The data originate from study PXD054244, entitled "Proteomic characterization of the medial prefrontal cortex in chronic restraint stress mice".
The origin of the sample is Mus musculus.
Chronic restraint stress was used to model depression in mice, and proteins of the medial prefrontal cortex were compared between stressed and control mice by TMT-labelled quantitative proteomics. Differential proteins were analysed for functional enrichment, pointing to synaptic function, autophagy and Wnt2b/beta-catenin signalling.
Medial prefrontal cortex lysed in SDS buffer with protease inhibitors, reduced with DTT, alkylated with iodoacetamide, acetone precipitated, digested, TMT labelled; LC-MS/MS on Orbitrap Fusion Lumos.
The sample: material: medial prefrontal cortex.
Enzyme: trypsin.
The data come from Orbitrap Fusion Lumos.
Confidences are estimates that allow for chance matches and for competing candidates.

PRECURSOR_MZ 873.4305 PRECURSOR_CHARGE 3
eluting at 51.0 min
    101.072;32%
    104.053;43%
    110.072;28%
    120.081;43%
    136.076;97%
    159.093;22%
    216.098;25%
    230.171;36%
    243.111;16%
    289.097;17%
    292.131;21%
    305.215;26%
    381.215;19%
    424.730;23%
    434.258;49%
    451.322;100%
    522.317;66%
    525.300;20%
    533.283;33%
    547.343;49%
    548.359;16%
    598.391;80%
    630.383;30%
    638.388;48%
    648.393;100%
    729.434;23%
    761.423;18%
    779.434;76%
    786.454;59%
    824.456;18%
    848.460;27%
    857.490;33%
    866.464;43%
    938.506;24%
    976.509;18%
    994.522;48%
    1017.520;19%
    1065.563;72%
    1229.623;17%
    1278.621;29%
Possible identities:
1. [TMTpro]-EITMSQAYQNMC[Carbamidomethyl]AGMFK[TMTpro]: confident
Monoisotopic mass: 2617.2658 Da | Mass error: +1.5 ppm | Intensity explained: 74% | Bond coverage: 13 of 16 | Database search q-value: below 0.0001 | From protein: N-alpha-acetyltransferase 35, NatC auxiliary subunit (Naa35, Q6PHQ8) | Taxon: Mus musculus
Fragment matches:
    101.072;32% (imm Q)
    104.053;43% (imm M)
    110.072;28% (unknown)
    120.081;43% (imm F)
    136.076;97% (imm Y)
    159.093;22% (unknown)
    216.098;25% (int SQ)
    230.171;36% (unknown)
    243.111;16% (int QN)
    289.097;17% (int C[Carbamidomethyl]AG)
    292.131;21% (int YQ)
    305.215;26% (whole tag)
    381.215;19% (unknown)
    424.730;23% (unknown)
    434.258;49% (b1)
    451.322;100% (y1)
    522.317;66% (unknown)
    525.300;20% (unknown)
    533.283;33% (unknown)
    547.343;49% (b2)
    548.359;16% (unknown)
    598.391;80% (y2)
    630.383;30% (b3-H2O)
    638.388;48% (unknown)
    648.393;100% (b3)
    729.434;23% (y3)
    761.423;18% (b4-H2O)
    779.434;76% (b4)
    786.454;59% (y4)
    824.456;18% (unknown)
    848.460;27% (b5-H2O)
    857.490;33% (y5)
    866.464;43% (b5)
    938.506;24% (unknown)
    976.509;18% (b6-H2O)
    994.522;48% (b6)
    1017.520;19% (y6)
    1065.563;72% (b7)
    1229.623;17% (unknown)
    1278.621;29% (unknown)
Probably co-isolated: [TMTpro]-GYIWNYGALPQTWEDPHLR, 3+, precursor 874.12. Ions: y4 522.317, b2 525.300, b3 638.388, b5 938.506, y10 1278.621